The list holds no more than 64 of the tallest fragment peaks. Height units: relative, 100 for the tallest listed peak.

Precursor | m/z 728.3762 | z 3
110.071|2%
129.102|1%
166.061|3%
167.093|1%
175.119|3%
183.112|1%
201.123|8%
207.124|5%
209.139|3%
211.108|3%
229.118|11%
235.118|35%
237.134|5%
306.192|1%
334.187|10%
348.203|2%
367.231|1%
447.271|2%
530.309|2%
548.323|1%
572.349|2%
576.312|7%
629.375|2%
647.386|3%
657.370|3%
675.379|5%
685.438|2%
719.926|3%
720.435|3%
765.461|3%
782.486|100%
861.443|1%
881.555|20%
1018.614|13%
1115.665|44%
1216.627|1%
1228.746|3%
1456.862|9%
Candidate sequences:
#1 HPQTIVLM[Oxidation]SDLATTLDAQGR - possible, 60%
#2 none of these - possible, 40%
Fragment assignments: immonium H at 110.071, y1+ at 175.119, a2+ at 207.124, b2+ at 235.118, y8+ at 861.443

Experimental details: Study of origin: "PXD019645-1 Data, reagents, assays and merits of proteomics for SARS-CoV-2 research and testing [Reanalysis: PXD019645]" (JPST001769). The proteins had been digested by trypsin. The spectra were recorded on Orbitrap Fusion Lumos.